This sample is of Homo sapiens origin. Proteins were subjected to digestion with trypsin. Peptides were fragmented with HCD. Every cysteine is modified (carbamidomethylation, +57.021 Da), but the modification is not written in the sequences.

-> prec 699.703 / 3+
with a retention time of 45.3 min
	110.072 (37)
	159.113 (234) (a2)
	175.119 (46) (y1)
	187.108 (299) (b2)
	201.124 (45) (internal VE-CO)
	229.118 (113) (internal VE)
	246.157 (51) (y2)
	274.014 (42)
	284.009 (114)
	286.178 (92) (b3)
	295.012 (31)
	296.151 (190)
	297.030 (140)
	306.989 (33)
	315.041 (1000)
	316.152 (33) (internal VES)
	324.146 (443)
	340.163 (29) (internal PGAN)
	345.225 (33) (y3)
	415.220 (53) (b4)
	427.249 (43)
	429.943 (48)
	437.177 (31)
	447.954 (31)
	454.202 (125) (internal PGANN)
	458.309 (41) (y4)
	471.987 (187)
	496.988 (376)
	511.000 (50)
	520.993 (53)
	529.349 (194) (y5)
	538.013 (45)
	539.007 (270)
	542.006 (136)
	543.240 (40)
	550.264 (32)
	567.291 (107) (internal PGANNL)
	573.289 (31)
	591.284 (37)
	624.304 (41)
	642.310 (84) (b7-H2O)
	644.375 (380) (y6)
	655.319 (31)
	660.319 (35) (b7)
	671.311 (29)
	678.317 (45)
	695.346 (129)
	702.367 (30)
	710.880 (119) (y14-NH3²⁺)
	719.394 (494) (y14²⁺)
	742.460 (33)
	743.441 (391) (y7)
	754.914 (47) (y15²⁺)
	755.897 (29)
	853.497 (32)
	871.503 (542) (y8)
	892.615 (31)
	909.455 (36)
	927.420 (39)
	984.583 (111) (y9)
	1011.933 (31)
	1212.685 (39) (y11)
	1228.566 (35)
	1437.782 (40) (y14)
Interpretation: SVVESSAPGANNLQVN(deam)ALVAR
P(correct): 99%
Monoisotopic mass: 2096.0862 Da
Share of listed intensity explained: 49%
Protein match: DNA-binding protein RFX5 (RFX5, P48382)
Organism: Homo sapiens
Order taken from the database: S1-V2, P8-A10